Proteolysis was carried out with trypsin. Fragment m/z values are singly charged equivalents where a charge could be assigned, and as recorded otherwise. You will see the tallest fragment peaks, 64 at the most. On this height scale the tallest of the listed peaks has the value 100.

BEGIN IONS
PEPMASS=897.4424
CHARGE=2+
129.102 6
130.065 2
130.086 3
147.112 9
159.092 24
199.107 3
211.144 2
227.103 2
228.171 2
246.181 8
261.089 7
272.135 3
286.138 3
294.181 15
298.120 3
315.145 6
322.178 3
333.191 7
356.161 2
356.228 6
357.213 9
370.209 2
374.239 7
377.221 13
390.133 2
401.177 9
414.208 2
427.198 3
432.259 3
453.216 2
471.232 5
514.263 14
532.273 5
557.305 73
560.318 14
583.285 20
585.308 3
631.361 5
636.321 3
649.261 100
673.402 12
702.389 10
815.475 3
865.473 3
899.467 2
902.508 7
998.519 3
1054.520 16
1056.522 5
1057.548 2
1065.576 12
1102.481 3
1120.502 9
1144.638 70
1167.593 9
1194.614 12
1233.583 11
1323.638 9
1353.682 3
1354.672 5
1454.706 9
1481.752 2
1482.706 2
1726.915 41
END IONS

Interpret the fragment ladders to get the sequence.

Precursor record: m/z 897.4424 | charge 2+ | neutral mass 1792.870 Da.

y series read C-terminus first; origin at water plus a proton (19.018):
y1 147.112: +128.094 = K
y2 333.191: +186.079 = W
y3 432.259: +99.068 = V
y4 560.318: +128.059 = Q
y5 631.361: +71.043 = A
y6 702.389: +71.028 = A
y7 815.475: +113.086 = L/I
y8 902.508: +87.033 = S
y9 1065.576: +163.068 = Y
y10 1194.614: +129.038 = E
y11 1323.638: +129.024 = E
Interval from the last y ion to the full peptide (MH+): 470.24 = an unresolved gap

b ladder, starting at 1.007 for a proton, read from the N-terminus:
b2 227.103: +226.096 = tentatively E + P, order unknown
b4 471.232: +244.129 = tentatively F + P, or L/I + M, order unknown

From these steps alone: {226.096}{244.129}EEYSLAAQVWK. Mass does not tell L from I, so L stands for either.

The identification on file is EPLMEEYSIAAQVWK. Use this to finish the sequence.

Gap 226.096 -> EP (226.095)
Gap 244.129 -> LM (244.125)
The peptide's calculated mass is 1792.871 Da.

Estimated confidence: 99%
Explained peaks: 129.102 (y1-18) | 130.086 (y1-17) | 147.112 (y1) | 159.092 (immonium W) | 199.107 (a2) | 227.103 (b2) | 322.178 (b3-18) | 333.191 (y2) | 370.209 (int. AAQV) | 390.133 (int. MEE) | 432.259 (y3) | 453.216 (b4-18) | 471.232 (b4) | 560.318 (y4) | 631.361 (y5) | 702.389 (y6) | 815.475 (y7) | 902.508 (y8) | 1065.576 (y9) | 1194.614 (y10) | 1323.638 (y11) | 1454.706 (y12)